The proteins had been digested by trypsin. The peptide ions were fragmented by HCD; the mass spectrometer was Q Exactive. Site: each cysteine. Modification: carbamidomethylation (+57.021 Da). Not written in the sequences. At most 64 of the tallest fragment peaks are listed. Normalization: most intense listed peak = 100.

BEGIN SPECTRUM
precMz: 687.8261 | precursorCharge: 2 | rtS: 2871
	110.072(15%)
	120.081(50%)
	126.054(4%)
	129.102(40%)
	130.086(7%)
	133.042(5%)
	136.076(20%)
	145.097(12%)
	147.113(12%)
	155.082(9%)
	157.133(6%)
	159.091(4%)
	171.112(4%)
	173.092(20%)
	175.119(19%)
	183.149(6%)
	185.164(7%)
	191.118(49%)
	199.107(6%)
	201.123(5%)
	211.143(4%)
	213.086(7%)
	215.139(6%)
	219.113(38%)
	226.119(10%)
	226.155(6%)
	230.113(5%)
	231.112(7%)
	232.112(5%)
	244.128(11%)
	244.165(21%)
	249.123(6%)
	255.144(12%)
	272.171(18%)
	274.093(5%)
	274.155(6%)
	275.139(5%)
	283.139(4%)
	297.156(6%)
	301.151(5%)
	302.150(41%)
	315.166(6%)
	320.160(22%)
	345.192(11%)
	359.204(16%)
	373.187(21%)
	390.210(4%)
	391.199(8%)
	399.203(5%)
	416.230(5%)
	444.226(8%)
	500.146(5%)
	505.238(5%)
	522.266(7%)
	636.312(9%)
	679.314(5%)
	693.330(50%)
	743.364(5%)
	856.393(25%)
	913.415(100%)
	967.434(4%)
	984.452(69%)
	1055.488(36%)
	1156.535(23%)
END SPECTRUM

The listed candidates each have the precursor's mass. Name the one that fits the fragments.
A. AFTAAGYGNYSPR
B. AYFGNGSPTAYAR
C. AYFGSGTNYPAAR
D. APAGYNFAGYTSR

Pick A, AFTAAGYGNYSPR. Totals of matched b and y ions: 14 for A, 1 for B, 1 for C and 2 for D.

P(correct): 99%
Assigned peaks: 120.081 [Imm-F]; 136.076 [Imm-Y]; 145.097 [int TA-28]; 155.082 [int TA-18]; 173.092 [int TA]; 175.119 [y1]; 191.118 [a2]; 219.113 [b2]; 226.119 [int TAA-18]; 231.112 [int FT-18]; 244.128 [int TAA]; 249.123 [int FT]; 255.144 [y2-17]; 272.171 [y2]; 301.151 [int TAAG]; 302.150 [b3-18]; 320.160 [b3]; 359.204 [y3]; 373.187 [b4-18]; 391.199 [b4]; 444.226 [b5-18]; 505.238 [y4-17]; 522.266 [y4]; 636.312 [y5]; 679.314 [parent-17^2]; 693.330 [y6]; 856.393 [y7]; 913.415 [y8]; 967.434 [y9-17]; 984.452 [y9]; 1055.488 [y10]; 1156.535 [y11]